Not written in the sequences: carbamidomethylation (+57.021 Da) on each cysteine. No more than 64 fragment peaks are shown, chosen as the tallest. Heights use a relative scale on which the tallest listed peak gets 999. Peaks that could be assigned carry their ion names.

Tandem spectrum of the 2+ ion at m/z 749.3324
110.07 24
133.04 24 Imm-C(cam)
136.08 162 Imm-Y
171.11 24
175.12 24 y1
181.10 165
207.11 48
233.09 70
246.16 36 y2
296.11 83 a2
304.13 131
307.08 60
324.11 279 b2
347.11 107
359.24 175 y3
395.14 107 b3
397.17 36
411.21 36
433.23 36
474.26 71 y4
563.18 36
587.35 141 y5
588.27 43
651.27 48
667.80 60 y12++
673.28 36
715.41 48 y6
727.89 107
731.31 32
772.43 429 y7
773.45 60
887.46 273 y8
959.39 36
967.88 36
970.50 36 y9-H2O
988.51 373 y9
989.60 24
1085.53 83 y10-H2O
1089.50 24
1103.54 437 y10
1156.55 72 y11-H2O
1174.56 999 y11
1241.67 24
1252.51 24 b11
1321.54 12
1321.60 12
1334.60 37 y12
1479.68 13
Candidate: YCADTDGQLDLAR
Match probability: 99%
Mods: only the fixed ones
Elemental formula: C61H96N18O24S
Theoretical neutral mass: 1496.6566 Da
Share of listed intensity explained: 76%
Bonds covered: 12 of 12
Order taken from the database: none

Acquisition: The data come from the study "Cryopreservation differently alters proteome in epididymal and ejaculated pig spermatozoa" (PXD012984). Derived from Sus scrofa domesticus. The study compares the proteome of fresh and frozen-thawed boar spermatozoa taken from the cauda epididymis and from the ejaculate of the same boars, which differ in how well they survive freezing. Four sperm sources (fresh and frozen-thawed, epididymal and ejaculated) were quantified by SWATH with three technical replicates each. The sample was digested using trypsin. Tandem mass spectra were obtained on TripleTOF 5600.